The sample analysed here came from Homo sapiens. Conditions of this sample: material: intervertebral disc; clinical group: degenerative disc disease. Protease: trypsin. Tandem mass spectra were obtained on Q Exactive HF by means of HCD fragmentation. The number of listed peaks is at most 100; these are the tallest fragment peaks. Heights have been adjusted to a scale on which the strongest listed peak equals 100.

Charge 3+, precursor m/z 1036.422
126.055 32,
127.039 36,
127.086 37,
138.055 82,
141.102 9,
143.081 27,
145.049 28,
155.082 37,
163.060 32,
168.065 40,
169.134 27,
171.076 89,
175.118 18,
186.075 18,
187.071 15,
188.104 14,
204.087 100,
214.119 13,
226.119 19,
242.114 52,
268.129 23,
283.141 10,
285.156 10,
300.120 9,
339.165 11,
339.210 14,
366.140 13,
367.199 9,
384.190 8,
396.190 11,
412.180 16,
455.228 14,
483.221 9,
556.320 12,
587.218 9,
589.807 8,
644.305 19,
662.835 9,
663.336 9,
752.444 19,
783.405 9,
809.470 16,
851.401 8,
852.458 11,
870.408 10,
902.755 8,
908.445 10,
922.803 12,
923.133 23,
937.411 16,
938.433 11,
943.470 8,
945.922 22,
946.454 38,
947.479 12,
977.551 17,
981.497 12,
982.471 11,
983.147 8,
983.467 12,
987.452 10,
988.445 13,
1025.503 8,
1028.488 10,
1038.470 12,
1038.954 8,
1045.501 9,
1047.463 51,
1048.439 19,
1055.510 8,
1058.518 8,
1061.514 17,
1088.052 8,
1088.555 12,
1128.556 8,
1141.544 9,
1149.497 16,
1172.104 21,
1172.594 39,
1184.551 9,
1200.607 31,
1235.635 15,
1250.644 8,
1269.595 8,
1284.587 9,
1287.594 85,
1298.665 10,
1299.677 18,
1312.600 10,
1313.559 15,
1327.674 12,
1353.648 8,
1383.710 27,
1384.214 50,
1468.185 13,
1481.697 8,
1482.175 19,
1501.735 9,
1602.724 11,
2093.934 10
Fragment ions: y1 +R at 175.118, y6 at 783.405, y8 +DY at 1061.514, y10 +PE at 1287.594, y10(2+) at 644.305, y12 +TI at 1501.735, y10-18 at 1269.595, b5-17 at 587.218, HexNAc fragment oxonium at 138.055, HexNAc-2H2O oxonium at 168.065, HexNAc-H2O oxonium at 186.075, HexNAc oxonium at 204.087, HexHexNAc oxonium at 366.140, Y0(2+) at 945.922, Y1(2+) at 1047.463, Y1 at 2093.934
Shortlist:
* C(cam)N(HexNAc2Hex5)DTIPEDYETHQLR: 0.90
Elemental formula: C124H195N25O65S; Monoisotopic mass: 3106.2443 Da; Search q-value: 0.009; Source protein: Cartilage oligomeric matrix protein (COMP, P49747); Protein positions: 741-755; Measured neutral mass: 3106.244 Da